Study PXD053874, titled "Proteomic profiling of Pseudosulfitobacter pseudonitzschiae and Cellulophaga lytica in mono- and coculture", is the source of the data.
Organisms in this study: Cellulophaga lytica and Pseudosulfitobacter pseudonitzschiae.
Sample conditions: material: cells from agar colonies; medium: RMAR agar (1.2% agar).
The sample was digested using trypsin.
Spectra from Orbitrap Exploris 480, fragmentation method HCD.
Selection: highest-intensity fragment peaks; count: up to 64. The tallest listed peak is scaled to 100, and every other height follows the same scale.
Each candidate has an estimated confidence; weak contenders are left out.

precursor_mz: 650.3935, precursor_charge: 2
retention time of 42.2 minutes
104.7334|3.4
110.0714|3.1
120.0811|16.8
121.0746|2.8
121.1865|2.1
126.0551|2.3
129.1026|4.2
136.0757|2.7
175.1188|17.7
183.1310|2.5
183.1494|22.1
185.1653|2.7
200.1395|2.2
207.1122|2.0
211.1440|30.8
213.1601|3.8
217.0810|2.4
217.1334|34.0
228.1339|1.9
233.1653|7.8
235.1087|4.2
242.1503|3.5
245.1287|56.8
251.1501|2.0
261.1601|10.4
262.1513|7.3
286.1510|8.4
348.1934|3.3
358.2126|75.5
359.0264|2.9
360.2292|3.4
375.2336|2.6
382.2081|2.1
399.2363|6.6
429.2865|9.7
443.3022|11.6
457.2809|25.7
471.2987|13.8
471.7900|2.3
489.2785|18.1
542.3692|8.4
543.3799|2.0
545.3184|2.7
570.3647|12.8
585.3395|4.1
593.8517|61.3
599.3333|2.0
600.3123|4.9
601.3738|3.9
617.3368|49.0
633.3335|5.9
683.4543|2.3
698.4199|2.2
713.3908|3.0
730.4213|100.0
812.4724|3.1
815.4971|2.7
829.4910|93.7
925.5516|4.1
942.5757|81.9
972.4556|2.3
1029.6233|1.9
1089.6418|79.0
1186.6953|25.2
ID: IPFLVLQNLSR (confidence 99%)
Modified residues: none
Chemical formula: C61H102N16O15
Backbone bonds with an ion: 10 of 10
Source protein: UspA domain-containing protein (Celly_3058, F0RDD3)
Measured neutral mass: 1298.772 Da
Fragment ions:
730.4213: y6+
829.4910: y7+
942.5757: y8+
1089.6418: y9+
358.2126: b3+
593.8517: y10++
245.1287: internal PF
617.3368: y5+
217.1334: internal PF-CO
211.1440: b2+
457.2809: internal PFLV
1186.6953: y10+
183.1494: a2+
489.2785: y4+
175.1188: y1+
120.0811: F immonium
471.2987: b4+
570.3647: b5+
443.3022: a4+
261.1601: internal FL
542.3692: a5+
233.1653: internal FL-CO
262.1513: y2+
600.3123: y5-NH3+
925.5516: b8+
585.3395: y10-NH3++
213.1601: internal LV
242.1503: internal LQ
360.2292: internal FLV
713.3908: y6-NH3+
185.1653: internal LV-CO
375.2336: y3+
471.7900: y8++
683.4543: b6+
200.1395: internal NL-CO
698.4199: internal PFLVLQ
228.1339: internal NL